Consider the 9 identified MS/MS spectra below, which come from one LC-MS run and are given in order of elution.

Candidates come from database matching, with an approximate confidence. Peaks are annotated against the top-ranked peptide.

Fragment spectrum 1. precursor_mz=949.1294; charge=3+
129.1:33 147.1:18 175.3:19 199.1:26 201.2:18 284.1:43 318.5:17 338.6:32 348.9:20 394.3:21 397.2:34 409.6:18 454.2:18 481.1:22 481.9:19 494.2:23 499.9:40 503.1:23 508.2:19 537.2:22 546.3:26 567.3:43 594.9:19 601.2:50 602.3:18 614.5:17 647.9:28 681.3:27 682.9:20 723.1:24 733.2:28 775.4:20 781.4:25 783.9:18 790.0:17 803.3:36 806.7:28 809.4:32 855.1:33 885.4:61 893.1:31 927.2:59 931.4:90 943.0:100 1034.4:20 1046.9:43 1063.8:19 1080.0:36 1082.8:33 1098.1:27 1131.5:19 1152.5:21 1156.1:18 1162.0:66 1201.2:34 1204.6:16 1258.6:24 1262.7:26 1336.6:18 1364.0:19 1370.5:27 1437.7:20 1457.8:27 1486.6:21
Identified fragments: 147.1 (y1 +K); 284.1 (y2 +H); 397.2 (y3 +I); 199.1 (y3^2); 1131.5 (y10); 1162.0 (y22^2); 1336.6 (y25^2 +SYV); 775.4 (b8); 1204.6 (b12); 1486.6 (b15 +GKP); 893.1 (b18^2 +VEA); 943.0 (b19^2 +V); 855.1 (b25^3); 129.1 (y1-H2O); 781.4 (y7-NH3)
Best candidate: SSSYVHGGLDSNGKPVEAVYGQTDIHK
Estimated probability: 0.90
Matched intensity: 27%
Bond coverage: 11 of 26
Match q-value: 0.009
Stretches of unproven order: S3-V5, H6-G8, L9-N12, G13-P15, V16-E17, Y20-D24

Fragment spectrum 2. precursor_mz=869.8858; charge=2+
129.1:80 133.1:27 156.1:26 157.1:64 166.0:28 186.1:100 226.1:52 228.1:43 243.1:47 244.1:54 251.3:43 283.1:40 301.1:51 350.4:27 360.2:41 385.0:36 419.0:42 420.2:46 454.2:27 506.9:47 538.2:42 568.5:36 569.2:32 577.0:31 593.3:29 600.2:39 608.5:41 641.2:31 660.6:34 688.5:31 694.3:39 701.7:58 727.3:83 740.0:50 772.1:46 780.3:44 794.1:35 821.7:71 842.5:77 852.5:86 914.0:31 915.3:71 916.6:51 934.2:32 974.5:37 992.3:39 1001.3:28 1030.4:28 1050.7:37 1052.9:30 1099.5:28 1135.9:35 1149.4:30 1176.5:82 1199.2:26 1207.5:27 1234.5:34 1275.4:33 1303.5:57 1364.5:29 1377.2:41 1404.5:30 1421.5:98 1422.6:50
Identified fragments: 133.1 (y1 +N); 419.0 (y4 +TGQ); 915.3 (b9); 1176.5 (b12 +GGF); 1421.5 (b15 +GST); 243.1 (y2-H2O); 1404.5 (b15-NH3); 157.1 (a2); 1001.3 (a11); 1422.6 (b15 isotope)
Best candidate: ALDDTDRGAGGFGSTGQN
Estimated probability: 0.90
Matched intensity: 19%
Bond coverage: 5 of 17
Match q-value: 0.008
Stretches of unproven order: A1-A9, G10-F12, G13-S14, G16-Q17

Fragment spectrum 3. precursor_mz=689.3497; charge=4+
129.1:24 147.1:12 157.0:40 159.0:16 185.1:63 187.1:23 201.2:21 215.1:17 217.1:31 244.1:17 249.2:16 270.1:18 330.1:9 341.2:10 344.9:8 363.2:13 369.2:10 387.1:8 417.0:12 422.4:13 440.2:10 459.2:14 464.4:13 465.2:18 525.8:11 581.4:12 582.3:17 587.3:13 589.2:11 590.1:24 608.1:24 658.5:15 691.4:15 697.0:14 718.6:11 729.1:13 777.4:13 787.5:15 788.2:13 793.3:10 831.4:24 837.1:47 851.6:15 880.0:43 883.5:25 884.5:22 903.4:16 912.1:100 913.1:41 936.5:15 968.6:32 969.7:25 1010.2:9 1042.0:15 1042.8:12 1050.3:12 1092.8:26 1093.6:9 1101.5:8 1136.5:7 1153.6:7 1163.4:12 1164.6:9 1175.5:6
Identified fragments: 147.1 (y1 +K); 363.2 (y3 +ES); 658.5 (y12^2); 777.4 (y14^2 +TH); 883.5 (y16^2 +PD); 912.1 (y17^2 +G); 968.6 (y18^2 +I); 1042.0 (y19^2 +F); 1092.8 (y20^2 +T); 185.1 (b2 +LA); 217.1 (y2-NH3); 459.2 (y4-NH3); 157.0 (a2)
Best candidate: LAAESVTFIGPDTHAIHAM(+15.99)GDKIESK
Estimated probability: 0.90
Matched intensity: 33%
Bond coverage: 10 of 25
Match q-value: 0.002
Stretches of unproven order: L1-A2, A3-V6, P11-D12, T13-H14, A15-I23, E24-S25

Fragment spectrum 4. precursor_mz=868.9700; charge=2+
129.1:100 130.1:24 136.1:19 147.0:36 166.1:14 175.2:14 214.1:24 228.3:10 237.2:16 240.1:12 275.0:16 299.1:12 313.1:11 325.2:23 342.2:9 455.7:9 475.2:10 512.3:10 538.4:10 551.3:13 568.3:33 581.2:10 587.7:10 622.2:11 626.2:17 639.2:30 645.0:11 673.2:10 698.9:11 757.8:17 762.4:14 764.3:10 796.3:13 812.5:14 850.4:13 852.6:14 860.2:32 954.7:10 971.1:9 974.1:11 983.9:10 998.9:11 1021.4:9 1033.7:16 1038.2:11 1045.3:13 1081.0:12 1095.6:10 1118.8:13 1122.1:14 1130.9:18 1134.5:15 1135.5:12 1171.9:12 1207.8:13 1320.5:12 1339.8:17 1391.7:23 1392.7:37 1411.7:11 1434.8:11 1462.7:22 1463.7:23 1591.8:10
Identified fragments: 147.0 (y1 +K); 475.2 (y4 +EAK); 1021.4 (y8); 1134.5 (y9 +L); 568.3 (y9^2); 762.4 (y12^2 +LEF); 214.1 (b3 +AAA); 1391.7 (b12); 1462.7 (b13 +A); 129.1 (y1-H2O); 1392.7 (y11-H2O); 812.5 (b8-H2O); 299.1 (a4); 860.2 (parent-H2O^2); 1135.5 (y9 isotope); 1463.7 (b13 isotope)
Best candidate: AAALEFLNRFEEAKK
Estimated probability: 0.99
Matched intensity: 40%
Bond coverage: 7 of 14
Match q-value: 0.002
Stretches of unproven order: L4-F6, N8-E11

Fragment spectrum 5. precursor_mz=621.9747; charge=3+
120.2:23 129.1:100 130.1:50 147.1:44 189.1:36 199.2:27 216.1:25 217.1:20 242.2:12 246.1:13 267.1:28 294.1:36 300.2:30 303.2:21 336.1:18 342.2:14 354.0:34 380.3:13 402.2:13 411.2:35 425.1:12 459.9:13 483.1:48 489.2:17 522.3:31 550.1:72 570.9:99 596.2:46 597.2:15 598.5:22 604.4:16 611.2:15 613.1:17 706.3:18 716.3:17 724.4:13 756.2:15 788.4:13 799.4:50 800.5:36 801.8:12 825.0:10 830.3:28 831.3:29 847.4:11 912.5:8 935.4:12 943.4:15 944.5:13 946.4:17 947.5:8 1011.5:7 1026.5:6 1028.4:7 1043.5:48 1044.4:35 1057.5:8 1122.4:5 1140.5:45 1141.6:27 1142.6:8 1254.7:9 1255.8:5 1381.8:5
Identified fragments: 147.1 (y1 +K); 294.1 (y2 +F); 425.1 (y3 +M); 611.2 (y4 +W); 799.4 (y6 +ST); 946.4 (y7 +F); 1043.5 (y8 +P); 522.3 (y8^2); 1140.5 (y9 +P); 570.9 (y9^2); 1381.8 (y11 +LK); 756.2 (y12^2 +E); 550.1 (y13^3 +H); 354.0 (b3 +SEH); 483.1 (b4 +E); 242.2 (b4^2); 596.2 (b5 +L); 724.4 (b6 +K); 411.2 (b7^2 +P); 459.9 (b8^2 +P); 129.1 (y1-H2O); 1026.5 (y8-NH3); 1122.4 (y9-H2O); 336.1 (b3-H2O); 706.3 (b6-H2O); 402.2 (b7-H2O^2); 189.1 (a2); 597.2 (b5 isotope); 947.5 (y7 isotope); 1044.4 (y8 isotope); 1141.6 (y9 isotope)
Best candidate: SEHELKPPFSTWMFK
Estimated probability: 0.99
Matched intensity: 62%
Bond coverage: 12 of 14
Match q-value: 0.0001
Stretches of unproven order: S1-E2, S10-T11

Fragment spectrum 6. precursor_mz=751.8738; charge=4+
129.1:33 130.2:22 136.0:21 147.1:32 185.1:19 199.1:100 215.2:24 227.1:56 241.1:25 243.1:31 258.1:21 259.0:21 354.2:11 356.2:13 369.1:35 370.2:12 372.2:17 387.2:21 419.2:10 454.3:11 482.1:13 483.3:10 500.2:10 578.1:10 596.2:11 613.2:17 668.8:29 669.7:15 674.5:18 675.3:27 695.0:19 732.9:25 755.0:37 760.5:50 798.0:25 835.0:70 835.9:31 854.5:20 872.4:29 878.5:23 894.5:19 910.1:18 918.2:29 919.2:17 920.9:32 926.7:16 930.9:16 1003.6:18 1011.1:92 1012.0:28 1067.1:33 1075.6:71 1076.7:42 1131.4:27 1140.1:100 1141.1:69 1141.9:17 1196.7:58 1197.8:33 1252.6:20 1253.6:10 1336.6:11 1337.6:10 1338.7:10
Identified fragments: 147.1 (y1 +K); 894.5 (y7); 1336.6 (y11); 732.9 (y12^2 +K); 918.2 (y15^2 +EQL); 1011.1 (y17^2 +GE); 674.5 (y17^3); 1075.6 (y18^2 +E); 1140.1 (y19^2 +E); 760.5 (y19^3); 1196.7 (y20^2 +I); 227.1 (b2 +LL); 356.2 (b3 +E); 613.2 (b5 +EQ); 835.0 (b14^2); 129.1 (y1-H2O); 199.1 (a2); 920.9 (b23^3 or y23-H2O^3); 1337.6 (y11 isotope)
Best candidate: LLEEQIEEGEEQLKAQNEESREFVK
Estimated probability: 0.99
Matched intensity: 46%
Bond coverage: 11 of 24
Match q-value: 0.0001
Stretches of unproven order: E4-Q5, G9-E10, E11-L13, A15-E18, E19-V24

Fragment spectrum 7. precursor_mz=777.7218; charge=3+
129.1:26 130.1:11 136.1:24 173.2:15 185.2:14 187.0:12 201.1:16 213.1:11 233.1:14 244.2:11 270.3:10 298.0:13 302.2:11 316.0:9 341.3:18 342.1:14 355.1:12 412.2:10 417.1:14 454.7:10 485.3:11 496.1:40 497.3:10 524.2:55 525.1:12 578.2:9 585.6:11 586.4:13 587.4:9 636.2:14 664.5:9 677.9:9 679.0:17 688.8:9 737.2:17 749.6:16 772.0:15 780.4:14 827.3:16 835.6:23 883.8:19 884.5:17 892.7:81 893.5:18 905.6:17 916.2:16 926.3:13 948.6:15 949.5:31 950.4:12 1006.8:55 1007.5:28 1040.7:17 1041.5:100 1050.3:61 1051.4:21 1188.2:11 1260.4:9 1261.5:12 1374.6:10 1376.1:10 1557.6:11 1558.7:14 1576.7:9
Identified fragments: 233.1 (y2 +LT); 201.1 (b2 +LS); 316.0 (b3 +D); 524.2 (b5 +AH); 892.7 (b17^2); 1006.8 (b19^2 +ID); 1050.3 (b20^2 +S); 173.2 (a2); 302.2 (y3-H2O or b6-H2O^2); 772.0 (parent-H2O^3); 525.1 (b5 isotope)
Best candidate: LSDAHPSTIATSMRDSLIDSLT
Estimated probability: 0.90
Matched intensity: 28%
Bond coverage: 6 of 21
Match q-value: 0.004
Stretches of unproven order: L1-S2, A4-H5, P6-L17, I18-D19, L21-T22

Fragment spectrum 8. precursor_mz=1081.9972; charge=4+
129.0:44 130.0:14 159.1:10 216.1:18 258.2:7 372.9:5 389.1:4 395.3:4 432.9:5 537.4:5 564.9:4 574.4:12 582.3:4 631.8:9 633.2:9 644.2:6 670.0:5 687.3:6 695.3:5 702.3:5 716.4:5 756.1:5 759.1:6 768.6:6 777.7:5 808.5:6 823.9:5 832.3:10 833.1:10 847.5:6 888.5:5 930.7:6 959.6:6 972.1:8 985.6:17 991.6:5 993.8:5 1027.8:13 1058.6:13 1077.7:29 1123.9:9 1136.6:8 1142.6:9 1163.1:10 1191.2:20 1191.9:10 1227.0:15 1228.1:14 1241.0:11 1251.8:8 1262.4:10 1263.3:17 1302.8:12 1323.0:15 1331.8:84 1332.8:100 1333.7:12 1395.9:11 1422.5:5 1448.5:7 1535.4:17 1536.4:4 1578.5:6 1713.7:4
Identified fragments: 537.4 (y4); 808.5 (y7 +TGI); 1027.8 (y18^2); 1142.6 (y20^2 +ND); 1191.2 (y21^2 +P); 1227.0 (y22^2 +A); 1331.8 (y24^2 +PL); 1395.9 (y25^2 +K); 389.1 (b3 +WSD); 574.4 (b9^2); 1262.4 (b10 +D); 631.8 (b10^2); 1448.5 (b11 +W); 1535.4 (b12 +S); 768.6 (b12^2); 832.3 (b13^2 +K); 1058.6 (b26^3); 129.0 (y1-H2O); 258.2 (y2-H2O); 991.6 (y9-H2O); 1323.0 (y24-H2O^2 or y24-NH3^2); 1077.7 (parent-H2O^4); 159.1 (imm W); 1536.4 (b12 isotope)
Best candidate: WSDERNDEDDWSKPLAPNDRVEQELFSGSNTGINFEK
Estimated probability: 0.90
Matched intensity: 47%
Bond coverage: 13 of 36
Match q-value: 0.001
Stretches of unproven order: W1-D3, E4-D9, P14-L15, N18-D19, R20-F26, S27-N30, T31-I33, N34-K37

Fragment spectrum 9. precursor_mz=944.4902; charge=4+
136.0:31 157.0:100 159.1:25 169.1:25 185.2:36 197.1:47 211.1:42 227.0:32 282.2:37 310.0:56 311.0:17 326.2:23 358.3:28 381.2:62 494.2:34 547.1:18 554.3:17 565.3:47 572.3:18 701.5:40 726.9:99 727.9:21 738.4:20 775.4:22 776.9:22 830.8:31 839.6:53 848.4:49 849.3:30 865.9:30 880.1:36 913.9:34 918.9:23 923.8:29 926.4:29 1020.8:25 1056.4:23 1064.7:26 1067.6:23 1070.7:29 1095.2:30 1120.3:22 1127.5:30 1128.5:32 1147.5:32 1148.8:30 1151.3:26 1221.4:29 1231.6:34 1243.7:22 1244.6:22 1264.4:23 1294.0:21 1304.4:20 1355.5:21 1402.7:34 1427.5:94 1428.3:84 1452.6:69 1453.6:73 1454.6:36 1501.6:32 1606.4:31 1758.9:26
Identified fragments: 310.0 (y2 +YK); 572.3 (y4 +DF); 839.6 (y7 +PVA); 926.4 (y8 +S); 1127.5 (y10 +SN); 1355.5 (y12 +LD); 1452.6 (y13 +P); 726.9 (y13^2); 1264.4 (y22^2); 1427.5 (y25^2 +PEV); 185.2 (b2 +SP); 282.2 (b3 +P); 381.2 (b4 +V); 494.2 (b5 +L); 565.3 (b6 +A); 775.4 (b8 +PL); 1148.8 (b11 +FPE); 738.4 (b14^2 +VEV); 554.3 (y4-H2O); 157.0 (a2); 136.0 (imm Y); 159.1 (imm W); 1453.6 (y13 isotope)
Best candidate: SPPVLAPLFPEVEVPKEHWAVPLDSNSPVADFYK
Estimated probability: 0.90
Matched intensity: 45%
Bond coverage: 17 of 33
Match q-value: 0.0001
Stretches of unproven order: S1-P2, P7-L8, P10-E11, E13-V14, P15-V21, L23-D24, S25-N26, P28-A30, D31-F32, Y33-K34

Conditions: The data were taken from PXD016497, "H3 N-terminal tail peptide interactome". Sample source (organism): Xenopus laevis. Streptavidin beads carrying biotinylated H3.3 tail peptides incubated with interphase or mitotic egg extracts, washed, on-bead trypsin/LysC digestion, C18 StageTip desalting; RSLCnano nanoLC coupled to an Orbitrap Fusion Tribrid; Sequest HF search (Proteome Discoverer). The sample: material: egg extract; extract: biotinylated H3.3 N-terminal tail peptide pull-down, streptavidin beads. Digested with trypsin. Fragmentation | HCD. Fragments were measured at unit resolution, so match them within 0.5 m/z.